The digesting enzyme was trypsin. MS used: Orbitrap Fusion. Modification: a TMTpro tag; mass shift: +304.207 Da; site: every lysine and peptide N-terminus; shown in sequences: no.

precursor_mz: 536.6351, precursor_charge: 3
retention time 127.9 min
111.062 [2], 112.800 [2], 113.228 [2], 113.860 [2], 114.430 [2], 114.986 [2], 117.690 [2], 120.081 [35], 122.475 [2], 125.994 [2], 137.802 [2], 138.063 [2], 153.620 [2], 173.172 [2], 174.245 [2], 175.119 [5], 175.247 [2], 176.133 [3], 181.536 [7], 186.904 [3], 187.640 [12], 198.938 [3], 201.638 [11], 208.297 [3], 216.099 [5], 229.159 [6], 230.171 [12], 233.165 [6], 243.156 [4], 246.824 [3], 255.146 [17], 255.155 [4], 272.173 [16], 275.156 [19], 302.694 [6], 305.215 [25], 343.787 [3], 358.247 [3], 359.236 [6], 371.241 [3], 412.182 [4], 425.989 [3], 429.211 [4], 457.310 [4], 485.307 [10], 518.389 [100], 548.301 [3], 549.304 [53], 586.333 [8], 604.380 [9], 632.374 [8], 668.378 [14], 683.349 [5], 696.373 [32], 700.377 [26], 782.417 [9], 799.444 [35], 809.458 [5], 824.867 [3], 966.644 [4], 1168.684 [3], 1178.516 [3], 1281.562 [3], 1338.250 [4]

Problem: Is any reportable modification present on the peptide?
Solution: Yes, this peptide has oxidation on M2.

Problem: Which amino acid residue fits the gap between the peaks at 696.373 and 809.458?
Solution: Subtraction gives 113.085, which matches the residue mass of leucine or isoleucine (L/I) (113.084).

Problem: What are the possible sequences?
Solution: PM[+15.9949]FIVNTNVPR - 99%

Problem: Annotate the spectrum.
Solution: 175.119: y1, 272.173: y2, 371.241: y3, 586.333: y5, 700.377: y6, 799.444: y7, 549.304: b2, 696.373: b3, 809.458: b4, 255.146: y2-NH3, 683.349: y6-NH3, 782.417: y7-NH3, 485.307: b2-CH4SO, 632.374: b3-CH4SO, 668.378: a3, 216.099: internal-NT, 429.211: internal-VNTN, 120.081: immonium F, 305.215: cleaved tag

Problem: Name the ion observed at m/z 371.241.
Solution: At m/z 371.241 the ion is y3, which denotes the last 3 residues (VPR), charge 1+.

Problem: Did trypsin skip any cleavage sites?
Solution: No site was missed.

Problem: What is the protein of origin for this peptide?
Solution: Macrophage migration inhibitory factor (Mif, P34884), residues 2 to 12.

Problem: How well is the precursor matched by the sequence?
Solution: The deviation from the calculated m/z of 536.6348 is +0.5 ppm.